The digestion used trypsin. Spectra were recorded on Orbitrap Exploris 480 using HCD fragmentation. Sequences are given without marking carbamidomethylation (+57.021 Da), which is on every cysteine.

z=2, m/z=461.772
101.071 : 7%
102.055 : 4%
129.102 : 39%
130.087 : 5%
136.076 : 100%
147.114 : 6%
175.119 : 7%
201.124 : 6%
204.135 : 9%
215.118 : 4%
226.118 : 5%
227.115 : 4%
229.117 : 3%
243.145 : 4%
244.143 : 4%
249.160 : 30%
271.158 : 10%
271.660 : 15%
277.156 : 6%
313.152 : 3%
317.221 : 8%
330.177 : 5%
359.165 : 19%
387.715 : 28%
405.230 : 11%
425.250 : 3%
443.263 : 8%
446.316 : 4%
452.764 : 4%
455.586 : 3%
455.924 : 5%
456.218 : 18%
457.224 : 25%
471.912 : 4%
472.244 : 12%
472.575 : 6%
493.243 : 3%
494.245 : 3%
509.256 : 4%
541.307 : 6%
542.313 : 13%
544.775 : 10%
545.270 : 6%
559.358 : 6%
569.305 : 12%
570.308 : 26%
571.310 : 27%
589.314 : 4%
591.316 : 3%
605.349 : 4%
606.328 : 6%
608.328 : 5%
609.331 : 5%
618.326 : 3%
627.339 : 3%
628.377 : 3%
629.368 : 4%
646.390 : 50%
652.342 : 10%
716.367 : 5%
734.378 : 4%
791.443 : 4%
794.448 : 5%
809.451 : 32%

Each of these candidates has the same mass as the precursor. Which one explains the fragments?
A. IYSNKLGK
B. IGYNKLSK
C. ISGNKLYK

A

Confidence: 0.99
Marked peaks: 129.102 y1-H2O; 130.087 y1-NH3; 136.076 imm Y; 147.114 y1; 204.135 y2; 243.145 int(NK); 249.160 a2; 277.156 b2; 317.221 y3; 330.177 int(SNK); 405.230 y7 2+; 443.263 int(SNKL); 452.764 prec-H2O 2+; 493.243 int(YSNK); 559.358 y5; 606.328 b5; 628.377 y6-H2O; 629.368 y6-NH3; 646.390 y6; 791.443 y7-H2O; 809.451 y7